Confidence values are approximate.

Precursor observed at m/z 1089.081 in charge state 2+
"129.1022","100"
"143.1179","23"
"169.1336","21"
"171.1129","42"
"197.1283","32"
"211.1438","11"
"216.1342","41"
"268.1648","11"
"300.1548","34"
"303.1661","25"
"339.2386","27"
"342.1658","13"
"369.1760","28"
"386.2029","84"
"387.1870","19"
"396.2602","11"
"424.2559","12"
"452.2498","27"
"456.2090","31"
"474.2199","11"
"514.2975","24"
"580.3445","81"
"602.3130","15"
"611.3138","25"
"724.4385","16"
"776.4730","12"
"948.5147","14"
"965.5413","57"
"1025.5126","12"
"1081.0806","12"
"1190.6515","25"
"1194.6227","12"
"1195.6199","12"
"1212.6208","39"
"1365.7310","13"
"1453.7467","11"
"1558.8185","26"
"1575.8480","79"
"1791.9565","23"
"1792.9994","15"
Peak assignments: a2 143.12; internal PV-CO 169.13; b2 171.11; internal PV 197.13; internal PL 211.14; internal SK 216.13; internal GPL 268.16; b3 300.15; internal SSK 303.17; internal KPL 339.24; b4-H2O 369.18; y4 386.20; b4 387.19; internal GPLK 396.26; internal PSGPL 452.25; b5-H2O 456.21; b5 474.22; y5 514.30; internal PSGPLK 580.34; b6 602.31; internal PLSNAQ 611.31; y7 724.44; y10-NH3 948.51; y10 965.54; b12 1212.62; y16-NH3 1558.82; y16 1575.85; b18 1791.96
Leading candidate: AVESSKPLSNAQPSGPLKPVGN
How sure: 90%
Runners-up: -
Modified residues: none; Chemical formula: C94H157N27O32; Matched intensity: 78%; Bond coverage: 9 of 21; From protein: Myosin light chain kinase, smooth muscle (MYLK, Q15746); Location: 1007-1028; Species: Homo sapiens; Residues whose order the peaks leave open: A1-V2, P7-Q12, P13-G15, P16-L17, P19-N22

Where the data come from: Organism(s): Homo sapiens. Recorded for this sample: clinical group: histologically normal; time: adult; material: urinary bladder; extract: SDS-PAGE gel protein fractionation; method: gel fractionation, LTQ Orbitrap Elite; fraction: 06. The technique used to fragment the peptides was HCD.